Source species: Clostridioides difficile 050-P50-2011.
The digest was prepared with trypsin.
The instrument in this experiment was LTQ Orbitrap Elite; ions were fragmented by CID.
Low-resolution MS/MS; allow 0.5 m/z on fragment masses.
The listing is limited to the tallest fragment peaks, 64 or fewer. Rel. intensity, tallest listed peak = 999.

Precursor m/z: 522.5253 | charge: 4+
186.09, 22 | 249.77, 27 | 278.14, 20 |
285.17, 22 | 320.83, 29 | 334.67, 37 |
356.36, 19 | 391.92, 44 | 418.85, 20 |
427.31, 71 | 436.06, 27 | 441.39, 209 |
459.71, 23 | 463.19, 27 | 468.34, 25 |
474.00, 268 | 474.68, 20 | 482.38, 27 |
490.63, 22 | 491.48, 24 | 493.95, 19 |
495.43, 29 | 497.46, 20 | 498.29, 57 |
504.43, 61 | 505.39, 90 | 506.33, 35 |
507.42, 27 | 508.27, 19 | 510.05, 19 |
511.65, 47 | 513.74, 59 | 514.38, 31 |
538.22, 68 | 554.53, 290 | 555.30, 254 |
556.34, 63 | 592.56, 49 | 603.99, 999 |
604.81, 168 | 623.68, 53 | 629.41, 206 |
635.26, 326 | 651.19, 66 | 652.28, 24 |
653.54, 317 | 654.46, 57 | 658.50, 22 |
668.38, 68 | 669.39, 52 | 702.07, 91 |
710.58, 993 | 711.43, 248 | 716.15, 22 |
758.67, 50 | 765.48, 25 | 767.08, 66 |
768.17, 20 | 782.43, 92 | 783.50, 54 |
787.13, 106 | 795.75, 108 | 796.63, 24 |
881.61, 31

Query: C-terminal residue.
K = lysine.

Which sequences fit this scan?
AIQNAGINVVNLLM[+15.9949]DDDKK
Match probability: 99%

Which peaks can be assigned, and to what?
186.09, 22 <unassigned> | 249.77, 27 <unassigned> | 278.14, 20 <unassigned> |
285.17, 22 <a3> | 320.83, 29 <unassigned> | 334.67, 37 <unassigned> |
356.36, 19 <unassigned> | 391.92, 44 <unassigned> | 418.85, 20 <unassigned> |
427.31, 71 <b4> | 436.06, 27 <unassigned> | 441.39, 209 <b9²⁺> |
459.71, 23 <unassigned> | 463.19, 27 <unassigned> | 468.34, 25 <unassigned> |
474.00, 268 <y12³⁺> | 474.68, 20 <unassigned> | 482.38, 27 <unassigned> |
490.63, 22 <unassigned> | 491.48, 24 <unassigned> | 493.95, 19 <unassigned> |
495.43, 29 <unassigned> | 497.46, 20 <unassigned> | 498.29, 57 <b5> |
504.43, 61 <unassigned> | 505.39, 90 <y4> | 506.33, 35 <y4 M+1> |
507.42, 27 <unassigned> | 508.27, 19 <unassigned> | 510.05, 19 <unassigned> |
511.65, 47 <unassigned> | 513.74, 59 <unassigned> | 514.38, 31 <unassigned> |
538.22, 68 <unassigned> | 554.53, 290 <y9²⁺ or y15³⁺> | 555.30, 254 <unassigned> |
556.34, 63 <unassigned> | 592.56, 49 <unassigned> | 603.99, 999 <y10²⁺> |
604.81, 168 <unassigned> | 623.68, 53 <unassigned> | 629.41, 206 <unassigned> |
635.26, 326 <y17³⁺> | 651.19, 66 <unassigned> | 652.28, 24 <unassigned> |
653.54, 317 <y11²⁺> | 654.46, 57 <unassigned> | 658.50, 22 <unassigned> |
668.38, 68 <b7> | 669.39, 52 <unassigned> | 702.07, 91 <unassigned> |
710.58, 993 <y12²⁺> | 711.43, 248 <unassigned> | 716.15, 22 <unassigned> |
758.67, 50 <unassigned> | 765.48, 25 <unassigned> | 767.08, 66 <y13²⁺> |
768.17, 20 <unassigned> | 782.43, 92 <b8> | 783.50, 54 <b8 M+1> |
787.13, 106 <unassigned> | 795.75, 108 <y14²⁺> | 796.63, 24 <unassigned> |
881.61, 31 <b9>

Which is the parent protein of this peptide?
DNA-directed RNA polymerase subunit beta (rpoB, Q18CF1), residues 316 to 334.

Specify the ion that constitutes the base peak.
The peak at m/z 603.99 comes from y10²⁺, that is, the last 10 residues (VNLLMDDDKK), charge 2+.

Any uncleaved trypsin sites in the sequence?
1 altogether: after K18.